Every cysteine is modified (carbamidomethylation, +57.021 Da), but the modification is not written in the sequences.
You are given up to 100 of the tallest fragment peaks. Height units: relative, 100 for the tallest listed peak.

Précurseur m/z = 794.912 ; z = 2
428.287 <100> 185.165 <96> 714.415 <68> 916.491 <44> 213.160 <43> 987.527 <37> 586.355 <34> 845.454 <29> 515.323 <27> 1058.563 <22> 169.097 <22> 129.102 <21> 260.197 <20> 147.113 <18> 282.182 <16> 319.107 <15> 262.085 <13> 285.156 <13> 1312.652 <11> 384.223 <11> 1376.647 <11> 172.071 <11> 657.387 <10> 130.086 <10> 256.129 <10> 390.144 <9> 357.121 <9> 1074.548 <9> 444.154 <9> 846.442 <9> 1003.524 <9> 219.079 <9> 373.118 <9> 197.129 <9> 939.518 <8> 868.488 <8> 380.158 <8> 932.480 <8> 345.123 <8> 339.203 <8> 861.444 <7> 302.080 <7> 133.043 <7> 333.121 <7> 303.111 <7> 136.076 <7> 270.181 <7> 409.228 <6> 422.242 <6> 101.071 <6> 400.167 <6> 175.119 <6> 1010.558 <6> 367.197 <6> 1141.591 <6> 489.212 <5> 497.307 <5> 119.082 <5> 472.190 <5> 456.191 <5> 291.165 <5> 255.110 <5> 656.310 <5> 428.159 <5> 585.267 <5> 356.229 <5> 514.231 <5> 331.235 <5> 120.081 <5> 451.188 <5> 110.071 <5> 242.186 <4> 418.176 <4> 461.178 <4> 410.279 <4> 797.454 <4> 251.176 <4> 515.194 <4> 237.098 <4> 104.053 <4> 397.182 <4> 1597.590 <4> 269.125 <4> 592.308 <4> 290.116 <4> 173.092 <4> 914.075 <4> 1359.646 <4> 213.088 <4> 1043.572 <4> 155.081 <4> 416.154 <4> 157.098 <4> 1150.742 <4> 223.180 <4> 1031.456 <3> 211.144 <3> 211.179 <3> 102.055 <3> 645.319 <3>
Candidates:
- VIGNM(ox)AAAMGAASPALK (prob. 0.99)
Chemical formula: C67H117N19O21S2
Bonds covered: 15 of 16
What each peak is:
- imm(M), 104.053
- y1-H2O+, 129.102
- y1-NH3+, 130.086
- y1+, 147.113
- int(PA), 169.097
- int(GN), 172.071
- a2+, 185.165
- b2+, 213.160
- int(M(ox)A), 219.079
- a3+, 242.186
- int(ASP), 256.129
- y2+, 260.197
- int(NM(ox)), 262.085
- b3+, 270.181
- int(PAL), 282.182
- int(IGN), 285.156
- int(M(ox)AA), 290.116
- int(GNM(ox)), 319.107
- y3+, 331.235
- int(NM(ox)A), 333.121
- a4+, 356.229
- b4-NH3+, 367.197
- b4+, 384.223
- int(GNM(ox)A), 390.144
- y4-H2O+, 410.279
- y4+, 428.287
- y5-H2O+, 497.307
- b5-NH3+, 514.231
- y5+, 515.323
- b6-NH3+, 585.267
- y6+, 586.355
- b7-NH3+, 656.310
- y7+, 657.387
- y8+, 714.415
- y9+, 845.454
- y10+, 916.491
- y11+, 987.527
- y12+, 1058.563
- y15-NH3+, 1359.646

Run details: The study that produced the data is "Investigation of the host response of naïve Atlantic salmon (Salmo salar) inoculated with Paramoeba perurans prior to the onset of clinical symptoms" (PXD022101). Organism(s): Salmo salar. Recorded for this sample: material: blood serum. Cleavage enzyme: trypsin. Acquired on Q Exactive with HCD.